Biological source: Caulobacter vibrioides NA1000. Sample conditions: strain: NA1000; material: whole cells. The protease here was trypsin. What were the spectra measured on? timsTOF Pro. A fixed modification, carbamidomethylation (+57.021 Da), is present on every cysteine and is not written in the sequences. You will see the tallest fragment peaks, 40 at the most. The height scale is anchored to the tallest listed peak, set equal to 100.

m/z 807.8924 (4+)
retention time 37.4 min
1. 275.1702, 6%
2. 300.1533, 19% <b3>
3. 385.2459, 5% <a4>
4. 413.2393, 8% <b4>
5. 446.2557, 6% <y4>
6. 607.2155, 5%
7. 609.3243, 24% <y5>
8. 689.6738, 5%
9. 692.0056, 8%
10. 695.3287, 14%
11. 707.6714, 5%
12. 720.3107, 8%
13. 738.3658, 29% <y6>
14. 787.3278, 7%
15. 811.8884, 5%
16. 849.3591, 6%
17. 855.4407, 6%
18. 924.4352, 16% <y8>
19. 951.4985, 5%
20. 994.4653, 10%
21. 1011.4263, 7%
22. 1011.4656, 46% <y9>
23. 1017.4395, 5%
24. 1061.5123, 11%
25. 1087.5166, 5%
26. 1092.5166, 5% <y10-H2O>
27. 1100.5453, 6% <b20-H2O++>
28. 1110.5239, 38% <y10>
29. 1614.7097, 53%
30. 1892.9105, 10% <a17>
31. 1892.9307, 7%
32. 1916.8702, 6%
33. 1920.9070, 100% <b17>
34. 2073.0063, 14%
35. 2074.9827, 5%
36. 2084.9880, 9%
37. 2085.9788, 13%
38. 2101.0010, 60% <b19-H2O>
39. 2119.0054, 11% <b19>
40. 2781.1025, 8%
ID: LADLLATHDIAYHQEDNPTVSDAEYDALK
Chance of being right: 90%
Molecular formula: C141H214N36O51
Monoisotopic mass: 3227.5259 Da
Precursor error: +4.5 ppm
Explained intensity: 62%
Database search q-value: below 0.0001
Protein match: DNA ligase (ligA, B8H5Y7)